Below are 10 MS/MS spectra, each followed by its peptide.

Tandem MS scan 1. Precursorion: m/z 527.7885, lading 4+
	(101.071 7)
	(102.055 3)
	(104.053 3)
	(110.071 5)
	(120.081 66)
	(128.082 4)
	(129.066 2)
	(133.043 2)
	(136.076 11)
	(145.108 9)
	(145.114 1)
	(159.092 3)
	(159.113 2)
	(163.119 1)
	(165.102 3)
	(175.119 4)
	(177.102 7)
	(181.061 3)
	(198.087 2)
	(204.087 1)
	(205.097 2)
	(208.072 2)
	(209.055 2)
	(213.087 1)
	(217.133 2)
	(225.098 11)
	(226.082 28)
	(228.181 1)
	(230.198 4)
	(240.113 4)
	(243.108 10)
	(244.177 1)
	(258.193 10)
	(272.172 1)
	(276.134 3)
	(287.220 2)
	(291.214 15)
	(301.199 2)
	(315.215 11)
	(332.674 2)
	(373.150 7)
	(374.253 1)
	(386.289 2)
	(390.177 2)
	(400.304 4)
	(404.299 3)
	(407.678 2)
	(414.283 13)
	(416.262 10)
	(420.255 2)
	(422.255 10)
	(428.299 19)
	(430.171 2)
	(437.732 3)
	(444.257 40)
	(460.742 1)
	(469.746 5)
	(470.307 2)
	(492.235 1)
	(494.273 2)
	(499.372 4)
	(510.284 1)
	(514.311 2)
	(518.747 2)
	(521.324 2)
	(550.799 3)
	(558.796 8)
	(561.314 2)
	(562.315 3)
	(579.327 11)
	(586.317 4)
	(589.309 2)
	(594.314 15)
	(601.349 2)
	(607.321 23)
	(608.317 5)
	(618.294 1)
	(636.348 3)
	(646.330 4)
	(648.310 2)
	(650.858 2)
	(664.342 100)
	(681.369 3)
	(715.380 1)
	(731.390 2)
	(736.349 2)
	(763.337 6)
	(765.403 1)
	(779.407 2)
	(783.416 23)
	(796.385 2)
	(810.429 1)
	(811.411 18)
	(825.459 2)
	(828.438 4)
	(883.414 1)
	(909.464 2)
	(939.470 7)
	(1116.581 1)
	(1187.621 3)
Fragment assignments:
102.055 immonium E
104.053 immonium M
145.108 intact tag
291.214 y1
422.255 y2
437.732 b6^2
494.273 b7^2
521.324 y3
558.796 b8^2
594.314 b9^2
650.858 b10^2
715.380 b11^2
909.464 b15^2
1116.581 b8
1187.621 b9
Sequence: (+144.10)-TIRPM(+15.99)DIEAIEASVMK(+144.10) (90%)
Molecular formula: C85[13C]6H158N22[15N]2O28S2
Bonds covered: 9 of 15
Order taken from the database: T1-D6, A12-S13

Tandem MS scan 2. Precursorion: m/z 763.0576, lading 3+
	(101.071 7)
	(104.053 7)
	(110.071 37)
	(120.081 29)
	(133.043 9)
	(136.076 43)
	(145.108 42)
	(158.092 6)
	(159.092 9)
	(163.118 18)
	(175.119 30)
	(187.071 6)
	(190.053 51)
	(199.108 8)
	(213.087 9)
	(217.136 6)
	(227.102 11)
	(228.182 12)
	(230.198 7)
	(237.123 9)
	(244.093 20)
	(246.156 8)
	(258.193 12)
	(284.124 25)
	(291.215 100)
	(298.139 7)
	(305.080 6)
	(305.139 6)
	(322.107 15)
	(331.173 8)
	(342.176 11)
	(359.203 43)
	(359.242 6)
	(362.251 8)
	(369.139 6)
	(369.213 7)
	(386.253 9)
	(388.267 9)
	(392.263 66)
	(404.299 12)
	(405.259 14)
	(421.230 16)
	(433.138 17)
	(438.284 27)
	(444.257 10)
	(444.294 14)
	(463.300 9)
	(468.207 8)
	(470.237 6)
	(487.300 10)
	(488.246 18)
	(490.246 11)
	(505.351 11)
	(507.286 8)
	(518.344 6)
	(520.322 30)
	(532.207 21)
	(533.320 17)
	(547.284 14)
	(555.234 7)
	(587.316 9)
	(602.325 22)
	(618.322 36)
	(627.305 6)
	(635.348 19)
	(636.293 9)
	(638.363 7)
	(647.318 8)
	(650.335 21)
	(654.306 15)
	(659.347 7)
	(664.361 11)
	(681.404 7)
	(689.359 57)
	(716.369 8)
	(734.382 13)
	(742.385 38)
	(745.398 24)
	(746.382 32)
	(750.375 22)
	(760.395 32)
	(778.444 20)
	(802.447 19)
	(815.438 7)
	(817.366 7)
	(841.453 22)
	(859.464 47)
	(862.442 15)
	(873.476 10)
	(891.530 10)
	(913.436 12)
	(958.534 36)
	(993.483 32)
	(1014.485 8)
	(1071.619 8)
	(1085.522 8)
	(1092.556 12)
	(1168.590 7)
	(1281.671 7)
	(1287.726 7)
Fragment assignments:
101.071 immonium Q
104.053 immonium M
136.076 immonium Y
145.108 intact tag
244.093 DGA internal
246.156 b1
291.215 y1
359.242 b2
392.263 y2
463.300 y3
487.300 b3
520.322 y4
602.325 b4
618.322 y5-NH3
635.348 y5
659.347 b5
742.385 b6-H2O
750.375 y6
760.395 b6
841.453 b7-H2O
859.464 b7
913.436 y7
958.534 b8
1014.485 y8
1071.619 b9
1085.522 y9
Sequence: (+144.10)-TIQDGTVVLMATYDDGATK(+144.10) (90%)
Molecular formula: C93[13C]6H163N23[15N]2O34S
Bonds covered: 18 of 18
Order taken from the database: none

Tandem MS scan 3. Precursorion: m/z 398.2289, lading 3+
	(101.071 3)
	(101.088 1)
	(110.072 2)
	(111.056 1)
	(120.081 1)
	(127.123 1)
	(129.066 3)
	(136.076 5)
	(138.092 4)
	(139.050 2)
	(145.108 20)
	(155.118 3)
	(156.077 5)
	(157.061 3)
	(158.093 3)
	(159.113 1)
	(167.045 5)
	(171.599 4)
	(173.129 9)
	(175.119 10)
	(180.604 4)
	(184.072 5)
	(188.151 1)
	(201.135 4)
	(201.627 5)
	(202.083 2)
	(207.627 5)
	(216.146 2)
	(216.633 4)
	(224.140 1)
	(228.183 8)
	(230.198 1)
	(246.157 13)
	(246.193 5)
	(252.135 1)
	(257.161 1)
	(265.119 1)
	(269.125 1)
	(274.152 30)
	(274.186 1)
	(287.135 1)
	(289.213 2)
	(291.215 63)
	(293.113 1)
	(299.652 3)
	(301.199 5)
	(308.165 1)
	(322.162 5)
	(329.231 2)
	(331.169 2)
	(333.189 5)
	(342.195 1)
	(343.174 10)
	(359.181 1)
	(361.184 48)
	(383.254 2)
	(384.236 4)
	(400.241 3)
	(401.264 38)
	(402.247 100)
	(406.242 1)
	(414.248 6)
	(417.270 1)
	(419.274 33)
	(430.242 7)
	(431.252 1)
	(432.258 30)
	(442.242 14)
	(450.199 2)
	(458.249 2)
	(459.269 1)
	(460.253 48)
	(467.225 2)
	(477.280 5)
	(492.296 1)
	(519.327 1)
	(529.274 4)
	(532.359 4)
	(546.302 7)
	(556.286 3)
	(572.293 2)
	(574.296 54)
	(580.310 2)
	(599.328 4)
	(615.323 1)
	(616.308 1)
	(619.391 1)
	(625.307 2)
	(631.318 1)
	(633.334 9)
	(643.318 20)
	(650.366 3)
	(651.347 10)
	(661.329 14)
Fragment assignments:
101.071 immonium Q
145.108 intact tag
184.072 NS-H2O internal
201.627 y2-NH3^2
202.083 NS internal
246.157 a1
274.152 b1
274.186 y1-NH3
291.215 y1
333.189 a2
343.174 b2-H2O
361.184 b2
401.264 y2-H2O
402.247 y2-NH3
419.274 y2
432.258 a3
442.242 b3-H2O
460.253 b3
532.359 y3
546.302 a4
556.286 b4-H2O
574.296 b4
619.391 y4
633.334 a5
643.318 b5-H2O
661.329 b5
Sequence: (+144.10)-ESVNSIQK(+144.10) (99%)
Molecular formula: C45[13C]6H89N13[15N]2O17
Bonds covered: 7 of 7
Order taken from the database: none

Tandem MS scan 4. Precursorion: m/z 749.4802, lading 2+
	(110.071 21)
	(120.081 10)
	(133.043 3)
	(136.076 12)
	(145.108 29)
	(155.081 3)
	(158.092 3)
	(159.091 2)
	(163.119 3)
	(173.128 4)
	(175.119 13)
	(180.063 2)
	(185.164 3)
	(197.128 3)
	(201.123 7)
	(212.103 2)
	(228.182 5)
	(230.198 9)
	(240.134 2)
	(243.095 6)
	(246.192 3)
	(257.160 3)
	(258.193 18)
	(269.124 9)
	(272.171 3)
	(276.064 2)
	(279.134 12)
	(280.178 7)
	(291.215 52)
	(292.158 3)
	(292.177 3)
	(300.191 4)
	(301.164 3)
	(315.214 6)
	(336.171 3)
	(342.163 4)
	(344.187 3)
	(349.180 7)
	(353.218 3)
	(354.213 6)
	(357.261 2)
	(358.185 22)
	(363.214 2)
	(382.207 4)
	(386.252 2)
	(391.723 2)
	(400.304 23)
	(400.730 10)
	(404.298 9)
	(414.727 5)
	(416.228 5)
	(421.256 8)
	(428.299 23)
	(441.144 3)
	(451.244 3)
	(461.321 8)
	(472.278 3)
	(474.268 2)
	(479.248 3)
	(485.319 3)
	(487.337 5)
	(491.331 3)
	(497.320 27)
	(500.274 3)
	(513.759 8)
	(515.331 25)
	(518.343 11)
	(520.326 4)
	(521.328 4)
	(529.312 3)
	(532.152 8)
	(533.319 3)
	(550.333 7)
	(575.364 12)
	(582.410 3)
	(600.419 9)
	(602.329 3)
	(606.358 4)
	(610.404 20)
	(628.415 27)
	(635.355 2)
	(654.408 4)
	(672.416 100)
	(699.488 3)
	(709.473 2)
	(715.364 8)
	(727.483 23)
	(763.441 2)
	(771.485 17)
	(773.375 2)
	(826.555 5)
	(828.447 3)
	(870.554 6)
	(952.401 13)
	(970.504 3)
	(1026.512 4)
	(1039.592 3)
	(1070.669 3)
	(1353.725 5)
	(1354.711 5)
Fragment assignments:
145.108 intact tag
155.081 PG internal
173.128 LS-CO internal
197.128 VP internal
201.123 LS internal
212.103 PGG internal
230.198 a1
258.193 b1
269.124 PGGG internal
291.215 y1
300.191 SLV internal
315.214 b2
353.218 VVPG internal
382.207 PGGGI internal
400.304 a3
404.298 y2
428.299 b3
461.321 y3
487.337 a4
497.320 b4-H2O
515.331 b4
518.343 y4
575.364 y5
600.419 a5
610.404 b5-H2O
628.415 b5
672.416 y6
699.488 a6
709.473 b6-H2O
727.483 b6
771.485 y7
826.555 b7
870.554 y8
1070.669 y10
Sequence: (+144.10)-LGLSLVVPGGGIK(+144.10) (99%)
Molecular formula: C64[13C]6H124N16[15N]2O17
Bonds covered: 12 of 12
Order taken from the database: none

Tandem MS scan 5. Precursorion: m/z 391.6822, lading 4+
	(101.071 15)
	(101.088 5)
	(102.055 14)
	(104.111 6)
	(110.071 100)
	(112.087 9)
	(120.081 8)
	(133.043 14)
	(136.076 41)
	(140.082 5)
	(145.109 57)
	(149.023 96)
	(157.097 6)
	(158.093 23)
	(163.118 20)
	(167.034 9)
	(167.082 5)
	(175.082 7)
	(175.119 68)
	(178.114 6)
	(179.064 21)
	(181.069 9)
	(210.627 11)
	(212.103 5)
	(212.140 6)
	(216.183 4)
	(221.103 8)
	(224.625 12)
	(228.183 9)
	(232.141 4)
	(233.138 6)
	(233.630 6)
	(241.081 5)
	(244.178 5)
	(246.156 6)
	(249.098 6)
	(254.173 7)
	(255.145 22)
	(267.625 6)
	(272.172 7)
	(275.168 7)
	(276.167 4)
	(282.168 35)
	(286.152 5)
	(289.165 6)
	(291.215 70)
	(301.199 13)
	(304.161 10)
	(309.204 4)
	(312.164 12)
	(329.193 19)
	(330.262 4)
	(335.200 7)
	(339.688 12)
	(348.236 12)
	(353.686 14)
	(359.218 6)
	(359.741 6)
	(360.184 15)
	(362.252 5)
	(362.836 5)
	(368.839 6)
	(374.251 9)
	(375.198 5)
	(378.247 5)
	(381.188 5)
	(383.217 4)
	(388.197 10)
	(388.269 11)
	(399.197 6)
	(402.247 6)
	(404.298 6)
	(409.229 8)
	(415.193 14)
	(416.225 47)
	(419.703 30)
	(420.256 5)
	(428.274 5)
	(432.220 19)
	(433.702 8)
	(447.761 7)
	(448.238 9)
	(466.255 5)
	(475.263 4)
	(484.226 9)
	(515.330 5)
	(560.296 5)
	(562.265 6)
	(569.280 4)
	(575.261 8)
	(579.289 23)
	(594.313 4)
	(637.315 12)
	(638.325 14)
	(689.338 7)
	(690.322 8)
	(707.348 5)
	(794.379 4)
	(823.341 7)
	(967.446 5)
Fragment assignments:
101.071 immonium Q
102.055 immonium E
110.071 immonium H
112.087 immonium R-NH3
120.081 immonium F
133.043 immonium C(cam)
145.109 intact tag
158.093 y1-NH3
175.119 y1
286.152 y2-H2O
289.165 b3^2
304.161 y2
353.686 b4^2
415.193 y3-NH3
432.220 y3
433.702 b5^2
560.296 b3-NH3
569.280 y4
689.338 b4-NH3
Sequence: (+144.10)-FREEC(+57.02)EHQER (99%)
Molecular formula: C61[13C]3H98N21[15N]O22S
Bonds covered: 7 of 9
Order taken from the database: F1-E3

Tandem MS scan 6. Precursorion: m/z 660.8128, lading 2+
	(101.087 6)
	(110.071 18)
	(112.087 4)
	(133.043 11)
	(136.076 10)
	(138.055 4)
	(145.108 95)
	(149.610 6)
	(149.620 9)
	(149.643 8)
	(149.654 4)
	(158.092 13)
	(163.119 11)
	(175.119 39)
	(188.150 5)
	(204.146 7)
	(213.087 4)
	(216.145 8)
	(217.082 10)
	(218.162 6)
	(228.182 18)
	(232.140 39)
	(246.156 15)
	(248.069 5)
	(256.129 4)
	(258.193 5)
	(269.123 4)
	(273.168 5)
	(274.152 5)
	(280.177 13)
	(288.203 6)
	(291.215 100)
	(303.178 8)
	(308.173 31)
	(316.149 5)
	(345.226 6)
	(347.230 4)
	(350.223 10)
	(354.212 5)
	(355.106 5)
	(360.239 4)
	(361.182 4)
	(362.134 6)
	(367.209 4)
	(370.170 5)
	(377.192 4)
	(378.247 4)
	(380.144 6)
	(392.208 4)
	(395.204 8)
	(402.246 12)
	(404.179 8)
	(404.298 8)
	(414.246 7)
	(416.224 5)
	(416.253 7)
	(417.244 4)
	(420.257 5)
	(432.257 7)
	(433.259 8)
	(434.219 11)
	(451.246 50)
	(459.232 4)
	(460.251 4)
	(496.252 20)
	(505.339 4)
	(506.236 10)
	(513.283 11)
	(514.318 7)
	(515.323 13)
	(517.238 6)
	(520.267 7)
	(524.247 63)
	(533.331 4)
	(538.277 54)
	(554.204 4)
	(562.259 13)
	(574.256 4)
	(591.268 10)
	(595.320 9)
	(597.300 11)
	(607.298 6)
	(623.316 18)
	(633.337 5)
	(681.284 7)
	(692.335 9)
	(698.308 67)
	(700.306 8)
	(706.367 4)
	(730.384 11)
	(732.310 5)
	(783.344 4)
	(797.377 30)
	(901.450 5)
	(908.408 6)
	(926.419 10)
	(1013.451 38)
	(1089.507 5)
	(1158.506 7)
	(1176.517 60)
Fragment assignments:
133.043 immonium C(cam)
136.076 immonium Y
145.108 intact tag
217.082 SE internal
248.069 C(+57.02)S internal
280.177 a1
291.215 y1
308.173 b1
316.149 SEV internal
367.209 a2
377.192 b2-H2O
395.204 b2
434.219 y2-NH3
451.246 y2
496.252 a3
506.236 b3-H2O
520.267 y3-H2O
524.247 b3
538.277 y3
595.320 a4
623.316 b4
681.284 y4-NH3
698.308 y4
783.344 b5
797.377 y5
908.408 y6-H2O
926.419 y6
1013.451 y7
Sequence: (+144.10)-YSEVC(+57.02)SC(+57.02)K(+144.10) (99%)
Molecular formula: C49[13C]6H89N13[15N]2O18S2
Bonds covered: 7 of 7
Order taken from the database: none

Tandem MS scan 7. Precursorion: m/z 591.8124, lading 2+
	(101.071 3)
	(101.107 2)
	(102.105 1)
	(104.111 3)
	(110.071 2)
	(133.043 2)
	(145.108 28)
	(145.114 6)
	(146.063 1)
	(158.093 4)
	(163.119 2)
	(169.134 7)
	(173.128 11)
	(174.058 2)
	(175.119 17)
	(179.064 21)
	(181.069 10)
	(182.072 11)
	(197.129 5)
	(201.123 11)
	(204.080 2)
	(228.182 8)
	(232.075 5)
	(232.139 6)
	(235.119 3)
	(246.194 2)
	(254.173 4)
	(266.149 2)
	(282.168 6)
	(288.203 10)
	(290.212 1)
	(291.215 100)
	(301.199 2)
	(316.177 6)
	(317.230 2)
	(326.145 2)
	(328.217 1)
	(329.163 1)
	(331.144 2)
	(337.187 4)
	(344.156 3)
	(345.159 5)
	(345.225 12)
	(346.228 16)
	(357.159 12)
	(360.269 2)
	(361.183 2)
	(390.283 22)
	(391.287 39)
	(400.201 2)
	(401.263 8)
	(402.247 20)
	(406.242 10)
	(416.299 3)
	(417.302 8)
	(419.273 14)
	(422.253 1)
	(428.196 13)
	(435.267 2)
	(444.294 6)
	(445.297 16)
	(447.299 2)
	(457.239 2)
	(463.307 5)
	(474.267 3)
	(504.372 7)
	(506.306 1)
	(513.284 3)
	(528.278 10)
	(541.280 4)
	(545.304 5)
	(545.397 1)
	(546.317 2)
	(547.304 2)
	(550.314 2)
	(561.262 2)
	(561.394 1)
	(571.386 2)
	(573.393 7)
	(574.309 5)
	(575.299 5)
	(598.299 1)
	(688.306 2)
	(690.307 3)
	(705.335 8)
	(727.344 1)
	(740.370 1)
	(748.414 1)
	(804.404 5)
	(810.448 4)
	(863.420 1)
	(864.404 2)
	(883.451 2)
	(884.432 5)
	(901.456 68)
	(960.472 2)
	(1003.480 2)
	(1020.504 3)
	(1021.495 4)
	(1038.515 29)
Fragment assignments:
110.071 immonium H
133.043 immonium C(cam)
145.108 intact tag
158.093 y1-NH3
175.119 y1
254.173 a1
282.168 b1
344.156 y3-NH3
361.183 y3
457.239 y4-NH3
474.267 y4
528.278 y5-NH3
545.304 y5
688.306 y6-NH3
705.335 y6
804.404 y7
883.451 y8-H2O
884.432 y8-NH3
901.456 y8
Sequence: (+144.10)-HPVC(+57.02)ALGER (99%)
Molecular formula: C47[13C]3H83N16[15N]O14S
Bonds covered: 7 of 8
Order taken from the database: G7-E8

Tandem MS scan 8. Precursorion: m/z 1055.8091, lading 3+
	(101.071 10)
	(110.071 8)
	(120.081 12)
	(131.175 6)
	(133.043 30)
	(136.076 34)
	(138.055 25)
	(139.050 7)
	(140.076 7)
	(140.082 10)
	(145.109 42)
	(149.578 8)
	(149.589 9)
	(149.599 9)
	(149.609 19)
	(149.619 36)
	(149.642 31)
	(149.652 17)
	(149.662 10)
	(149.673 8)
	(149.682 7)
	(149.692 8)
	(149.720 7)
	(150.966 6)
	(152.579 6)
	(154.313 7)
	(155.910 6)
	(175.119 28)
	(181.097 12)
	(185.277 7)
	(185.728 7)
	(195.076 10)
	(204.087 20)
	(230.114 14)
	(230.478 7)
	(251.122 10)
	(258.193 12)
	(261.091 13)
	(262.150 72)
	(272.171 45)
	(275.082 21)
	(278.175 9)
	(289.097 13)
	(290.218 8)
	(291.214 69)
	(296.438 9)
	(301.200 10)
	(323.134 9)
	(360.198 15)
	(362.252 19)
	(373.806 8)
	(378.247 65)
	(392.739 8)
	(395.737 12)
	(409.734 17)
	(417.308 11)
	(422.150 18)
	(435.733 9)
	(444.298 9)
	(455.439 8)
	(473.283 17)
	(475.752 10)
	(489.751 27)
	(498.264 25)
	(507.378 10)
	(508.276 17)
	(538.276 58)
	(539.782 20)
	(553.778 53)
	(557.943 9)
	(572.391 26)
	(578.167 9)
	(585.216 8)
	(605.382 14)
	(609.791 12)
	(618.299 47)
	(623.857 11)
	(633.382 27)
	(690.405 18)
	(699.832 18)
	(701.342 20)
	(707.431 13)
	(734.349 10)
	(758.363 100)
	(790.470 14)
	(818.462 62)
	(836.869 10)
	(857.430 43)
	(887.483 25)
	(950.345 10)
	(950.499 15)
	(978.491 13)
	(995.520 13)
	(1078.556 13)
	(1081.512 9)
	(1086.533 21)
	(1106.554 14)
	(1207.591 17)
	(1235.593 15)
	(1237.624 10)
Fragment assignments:
101.071 immonium Q
120.081 immonium F
133.043 immonium C(cam)
136.076 immonium Y
145.109 intact tag
230.114 TQ internal
261.091 ME internal
275.082 C(+57.02)N internal
289.097 QC(+57.02) internal
291.214 y1
378.247 y2
409.734 b5^2
417.308 b1
422.150 C(+57.02)NF internal
489.751 b6^2
538.276 y3
553.778 b7^2
585.216 YC(+57.02)NF internal
605.382 a3
609.791 b8-NH3^2
618.299 b8^2
633.382 b3
690.405 b4
699.832 b9^2
701.342 y4
758.363 y5
790.470 a5
818.462 b5
836.869 b11^2
857.430 y6
950.499 a6
978.491 b6
1078.556 a7
1086.533 y8
1106.554 b7
1207.591 a8
1235.593 b8
Sequence: (+144.10)-K(+144.10)SEGQC(+57.02)QEYC(+57.02)NFMETQVGYC(+57.02)SK(+144.10) (99%)
Molecular formula: C124[13C]9H205N34[15N]3O44S4
Bonds covered: 16 of 21
Order taken from the database: S2-E3, C10-N11, F12-E14, T15-Q16

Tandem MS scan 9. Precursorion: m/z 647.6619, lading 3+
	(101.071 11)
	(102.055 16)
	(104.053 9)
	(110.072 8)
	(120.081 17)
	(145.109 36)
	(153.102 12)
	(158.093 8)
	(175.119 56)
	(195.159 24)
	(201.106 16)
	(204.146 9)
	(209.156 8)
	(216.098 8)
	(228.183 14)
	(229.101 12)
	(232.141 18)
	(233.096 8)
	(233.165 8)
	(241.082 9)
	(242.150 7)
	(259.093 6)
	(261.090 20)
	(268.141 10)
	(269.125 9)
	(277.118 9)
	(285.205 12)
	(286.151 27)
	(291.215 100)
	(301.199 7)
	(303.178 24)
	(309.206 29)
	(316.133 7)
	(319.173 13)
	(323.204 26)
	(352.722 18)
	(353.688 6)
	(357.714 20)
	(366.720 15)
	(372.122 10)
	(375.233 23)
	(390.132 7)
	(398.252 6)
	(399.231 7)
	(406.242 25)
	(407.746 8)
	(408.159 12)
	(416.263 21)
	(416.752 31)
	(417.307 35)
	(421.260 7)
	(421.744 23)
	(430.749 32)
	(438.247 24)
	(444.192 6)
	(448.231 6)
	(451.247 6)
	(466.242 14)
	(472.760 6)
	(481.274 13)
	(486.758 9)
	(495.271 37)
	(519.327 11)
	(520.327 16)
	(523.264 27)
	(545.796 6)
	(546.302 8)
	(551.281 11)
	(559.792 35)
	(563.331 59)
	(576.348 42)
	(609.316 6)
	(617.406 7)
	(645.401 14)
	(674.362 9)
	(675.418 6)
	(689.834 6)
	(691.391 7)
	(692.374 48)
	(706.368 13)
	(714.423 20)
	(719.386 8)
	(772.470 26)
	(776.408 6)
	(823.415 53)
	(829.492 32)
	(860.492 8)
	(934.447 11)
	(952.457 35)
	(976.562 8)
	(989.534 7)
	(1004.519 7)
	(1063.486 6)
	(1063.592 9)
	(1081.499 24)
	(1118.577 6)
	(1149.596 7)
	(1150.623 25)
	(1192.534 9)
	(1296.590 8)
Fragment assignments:
101.071 immonium Q
102.055 immonium E
104.053 immonium M
120.081 immonium F
145.109 intact tag
158.093 y1-NH3
175.119 y1
201.106 PM-CO internal
209.156 b1^2
216.098 SQ internal
229.101 PM internal
233.096 EM-CO internal
241.082 EE-H2O internal
242.150 IQ internal
259.093 EE internal
261.090 EM internal
277.118 EF internal
286.151 y2-NH3
303.178 y2
316.133 PMS internal
323.204 b3^2
357.714 b4-H2O^2
366.720 b4^2
372.122 EEM-H2O internal
390.132 EEM internal
398.252 y3-H2O
399.231 y3-NH3
408.159 MEF internal
416.263 y3
417.307 b1
421.744 b5-H2O^2
430.749 b5^2
444.192 PMSQ internal
486.758 b6-NH3^2
495.271 b6^2
546.302 y4-NH3
551.281 b7-NH3^2
559.792 b7^2
563.331 y4
617.406 a3
645.401 b3
674.362 y5-H2O
689.834 b9^2
692.374 y5
714.423 b4-H2O
823.415 y6
860.492 b5
934.447 y7-H2O
952.457 y7
989.534 b6
1063.486 y8-H2O
1081.499 y8
1118.577 b7
1192.534 y9-NH3
1296.590 y10
Sequence: (+144.10)-K(+144.10)PMSQEEMEFIQR (99%)
Molecular formula: C78[13C]6H137N21[15N]2O25S2
Bonds covered: 11 of 12
Order taken from the database: P2-M3

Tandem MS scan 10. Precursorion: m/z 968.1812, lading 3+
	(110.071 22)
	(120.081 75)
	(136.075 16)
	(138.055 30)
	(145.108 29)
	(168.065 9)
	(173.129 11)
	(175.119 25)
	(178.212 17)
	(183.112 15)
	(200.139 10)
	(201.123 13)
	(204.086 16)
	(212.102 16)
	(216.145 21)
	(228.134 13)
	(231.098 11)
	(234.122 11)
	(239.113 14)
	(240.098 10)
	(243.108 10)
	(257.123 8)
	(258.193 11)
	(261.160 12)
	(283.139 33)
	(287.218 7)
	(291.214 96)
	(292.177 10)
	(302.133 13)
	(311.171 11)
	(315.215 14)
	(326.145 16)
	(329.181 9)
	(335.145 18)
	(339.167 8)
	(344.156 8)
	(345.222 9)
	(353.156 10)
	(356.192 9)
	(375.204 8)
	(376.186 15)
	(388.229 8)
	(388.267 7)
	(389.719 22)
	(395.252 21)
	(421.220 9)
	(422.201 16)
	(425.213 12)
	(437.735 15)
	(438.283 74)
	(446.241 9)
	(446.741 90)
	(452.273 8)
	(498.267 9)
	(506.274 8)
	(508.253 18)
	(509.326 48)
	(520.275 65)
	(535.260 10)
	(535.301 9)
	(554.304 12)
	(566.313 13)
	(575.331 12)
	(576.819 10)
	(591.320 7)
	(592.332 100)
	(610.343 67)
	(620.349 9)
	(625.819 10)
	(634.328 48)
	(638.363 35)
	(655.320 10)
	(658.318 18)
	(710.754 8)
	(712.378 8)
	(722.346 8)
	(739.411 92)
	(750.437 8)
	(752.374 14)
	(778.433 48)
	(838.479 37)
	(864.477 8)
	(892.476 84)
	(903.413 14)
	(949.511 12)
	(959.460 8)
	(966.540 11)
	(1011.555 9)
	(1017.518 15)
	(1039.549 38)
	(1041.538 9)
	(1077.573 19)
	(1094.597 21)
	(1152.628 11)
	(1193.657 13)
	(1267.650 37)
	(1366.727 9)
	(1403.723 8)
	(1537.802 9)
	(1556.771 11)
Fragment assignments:
110.071 immonium H
120.081 immonium F
145.108 intact tag
173.129 TV-CO internal
183.112 TV-H2O internal
200.139 VQ-CO internal
201.123 TV internal
228.134 VQ internal
231.098 TE internal
243.108 GGGA internal
257.123 QQ internal
258.193 b1
261.160 FL internal
283.139 PAN internal
291.214 y1
302.133 TEA internal
311.171 y4-NH3^2
329.181 TVQ internal
353.156 HGGT internal
356.192 VQQ internal
375.204 NFL internal
376.186 FLD internal
389.719 b7^2
395.252 b2
437.735 b8-H2O^2
438.283 y2
446.241 ANFL internal
446.741 b8^2
452.273 b3
509.326 y3
520.275 b9^2
576.819 b10^2
592.332 b5-H2O
610.343 b5
620.349 y4-H2O
625.819 b11-NH3^2
634.328 b11^2
638.363 y4
658.318 PANFLD internal
712.378 b13^2
739.411 y5
750.437 a7
778.433 b7
838.479 y6
864.477 a8
892.476 b8
949.511 y7-NH3
966.540 y7
1011.555 a9
1039.549 b9
1077.573 y8-NH3
1094.597 y8
1152.628 b10
1193.657 y9
1267.650 b11
1366.727 b12
1537.802 b15
Sequence: (+144.10)-LHGGTPANFLDVGGGATVQQVTEAFK(+144.10) (99%)
Molecular formula: C124[13C]6H204N34[15N]2O39
Bonds covered: 21 of 25
Order taken from the database: G4-T5, P6-A7, A16-T17

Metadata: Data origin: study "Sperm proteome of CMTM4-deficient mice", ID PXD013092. Sample species: Mus musculus. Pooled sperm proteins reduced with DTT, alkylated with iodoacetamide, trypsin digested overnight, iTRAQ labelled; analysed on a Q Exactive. The sample: material: sperm; itraq mix: Cmtm4 knockout and wild type. The peptides come from proteins digested with trypsin. The mass spectrometer used for acquisition was Q Exactive.